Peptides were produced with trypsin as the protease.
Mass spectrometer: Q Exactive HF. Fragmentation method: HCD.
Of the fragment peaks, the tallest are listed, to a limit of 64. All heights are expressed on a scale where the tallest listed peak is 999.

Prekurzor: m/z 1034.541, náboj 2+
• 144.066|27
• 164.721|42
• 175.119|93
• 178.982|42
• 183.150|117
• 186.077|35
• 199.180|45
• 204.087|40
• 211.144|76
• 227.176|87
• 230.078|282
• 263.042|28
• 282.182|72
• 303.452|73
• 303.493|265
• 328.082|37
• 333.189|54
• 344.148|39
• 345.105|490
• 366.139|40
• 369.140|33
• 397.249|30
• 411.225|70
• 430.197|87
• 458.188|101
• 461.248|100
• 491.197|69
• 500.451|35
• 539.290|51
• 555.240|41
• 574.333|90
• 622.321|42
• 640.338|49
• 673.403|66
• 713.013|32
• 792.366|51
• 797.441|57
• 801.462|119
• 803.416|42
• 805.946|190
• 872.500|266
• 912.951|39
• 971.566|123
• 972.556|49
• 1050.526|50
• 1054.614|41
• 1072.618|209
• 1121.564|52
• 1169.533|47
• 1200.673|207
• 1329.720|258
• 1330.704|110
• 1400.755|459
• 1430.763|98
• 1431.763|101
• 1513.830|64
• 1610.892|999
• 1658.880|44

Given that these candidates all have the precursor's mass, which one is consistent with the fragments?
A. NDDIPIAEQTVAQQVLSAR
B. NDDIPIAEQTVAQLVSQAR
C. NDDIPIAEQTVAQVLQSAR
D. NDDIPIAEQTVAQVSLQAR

The answer is NDDIPIAEQTVAQVLQSAR, option C. b and y ion matches: 17 for A, 17 for B, 19 for C and 17 for D.

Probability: 0.99
Marked peaks:
175.119	y1
183.150	int IP-CO
211.144	int IP
230.078	b2
282.182	int PIA
328.082	b3-NH3
333.189	y3
344.148	int DDI
345.105	b3
411.225	int PIAE
430.197	a4
458.188	b4
461.248	y4
555.240	b5
574.333	y5
673.403	y6
797.441	y15-NH3++
801.462	y7
805.946	y15++
872.500	y8
971.566	y9
1054.614	y10-H2O
1072.618	y10
1200.673	y11
1329.720	y12
1400.755	y13
1513.830	y14
1610.892	y15